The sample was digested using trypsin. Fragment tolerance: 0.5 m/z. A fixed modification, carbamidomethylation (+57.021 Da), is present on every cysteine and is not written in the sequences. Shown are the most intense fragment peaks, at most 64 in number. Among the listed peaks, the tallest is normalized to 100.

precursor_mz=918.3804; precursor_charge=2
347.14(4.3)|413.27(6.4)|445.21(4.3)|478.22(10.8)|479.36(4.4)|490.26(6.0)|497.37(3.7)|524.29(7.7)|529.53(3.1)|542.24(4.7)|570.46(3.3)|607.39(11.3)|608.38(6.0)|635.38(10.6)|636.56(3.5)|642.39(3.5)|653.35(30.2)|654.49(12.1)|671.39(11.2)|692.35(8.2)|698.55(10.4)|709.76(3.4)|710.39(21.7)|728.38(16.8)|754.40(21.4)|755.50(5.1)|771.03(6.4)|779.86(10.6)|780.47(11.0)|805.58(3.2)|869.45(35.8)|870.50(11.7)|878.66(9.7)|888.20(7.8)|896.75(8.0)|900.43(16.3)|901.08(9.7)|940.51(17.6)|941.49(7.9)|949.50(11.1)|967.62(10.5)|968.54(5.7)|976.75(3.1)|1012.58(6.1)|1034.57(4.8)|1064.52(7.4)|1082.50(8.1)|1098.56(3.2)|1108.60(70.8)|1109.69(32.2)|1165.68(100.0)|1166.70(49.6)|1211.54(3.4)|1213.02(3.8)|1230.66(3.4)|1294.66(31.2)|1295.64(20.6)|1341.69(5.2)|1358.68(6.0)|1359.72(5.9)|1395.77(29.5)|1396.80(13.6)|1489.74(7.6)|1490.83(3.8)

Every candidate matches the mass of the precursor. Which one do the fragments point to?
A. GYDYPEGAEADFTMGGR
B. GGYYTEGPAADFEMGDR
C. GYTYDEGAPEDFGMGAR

The answer is B, GGYYTEGPAADFEMGDR.

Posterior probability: 0.99
Fragment assignments:
347.14,y3+
413.27,a4+
478.22,y4+
479.36,y4+ iso1
497.37,y9-H2O++
524.29,b5-H2O+
542.24,b5+
607.39,y5+
608.38,y5+ iso1
653.35,b6-H2O+
654.49,b6-H2O+ iso1
671.39,b6+
698.55,y13++
710.39,b7-H2O+
728.38,b7+
754.40,y6+
755.50,y6+ iso1
779.86,y14++
869.45,y7+
870.50,y7+ iso1
940.51,y8+
941.49,y8+ iso1
949.50,b10-H2O+
967.62,b10+
968.54,b10+ iso1
1064.52,b11-H2O+
1082.50,b11+
1108.60,y10+
1109.69,y10+ iso1
1165.68,y11+
1166.70,y11+ iso1
1211.54,b12-H2O+
1294.66,y12+
1295.64,y12+ iso1
1341.69,b13-NH3+
1358.68,b13+
1359.72,b13+ iso1
1395.77,y13+
1396.80,y13+ iso1
1489.74,b14+
1490.83,b14+ iso1